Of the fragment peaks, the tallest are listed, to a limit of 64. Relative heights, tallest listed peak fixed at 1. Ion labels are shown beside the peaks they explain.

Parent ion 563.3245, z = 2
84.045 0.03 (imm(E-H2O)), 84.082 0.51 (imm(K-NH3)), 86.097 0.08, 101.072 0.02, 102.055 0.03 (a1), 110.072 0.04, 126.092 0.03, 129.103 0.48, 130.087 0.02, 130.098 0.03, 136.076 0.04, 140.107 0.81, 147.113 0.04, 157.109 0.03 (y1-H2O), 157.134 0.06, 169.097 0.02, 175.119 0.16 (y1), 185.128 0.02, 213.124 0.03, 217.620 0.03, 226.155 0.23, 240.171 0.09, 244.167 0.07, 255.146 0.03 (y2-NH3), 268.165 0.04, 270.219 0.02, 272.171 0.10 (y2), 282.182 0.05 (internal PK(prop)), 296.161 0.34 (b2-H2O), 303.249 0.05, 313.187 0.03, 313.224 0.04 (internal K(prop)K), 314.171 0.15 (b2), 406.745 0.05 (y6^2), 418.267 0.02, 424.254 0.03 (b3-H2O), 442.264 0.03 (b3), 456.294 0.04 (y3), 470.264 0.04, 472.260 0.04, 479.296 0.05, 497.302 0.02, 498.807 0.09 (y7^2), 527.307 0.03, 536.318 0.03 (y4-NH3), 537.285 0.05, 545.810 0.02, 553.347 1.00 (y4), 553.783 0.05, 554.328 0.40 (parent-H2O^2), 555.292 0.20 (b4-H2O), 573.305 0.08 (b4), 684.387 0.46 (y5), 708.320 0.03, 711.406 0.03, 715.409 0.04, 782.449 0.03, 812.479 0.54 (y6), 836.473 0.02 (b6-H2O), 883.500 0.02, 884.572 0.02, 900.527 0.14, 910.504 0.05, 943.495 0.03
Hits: {"EK(prop)KMPK(prop)PR": 0.90}
PTMs: propionylation on K2 and propionylation on K6
Calculated monoisotopic mass: 1124.6376 Da
Precursor error: -2.8 ppm
Intensity explained: 60%
Protein match: Nuclear ubiquitous casein and cyclin-dependent kinase substrate 1 (NUCKS1, Q9H1E3)
Precursor neutral mass: 1124.634 Da
Residues whose order the peaks leave open: none

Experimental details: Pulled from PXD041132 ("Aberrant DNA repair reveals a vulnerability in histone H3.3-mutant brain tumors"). The sample material stems from Homo sapiens. Recorded for this sample: strain: U2OS; material: cells (histone gel bands from total extract). Peptides were generated by digestion with trypsin. The mass spectrometer used was Q Exactive HF, with HCD as the fragmentation method.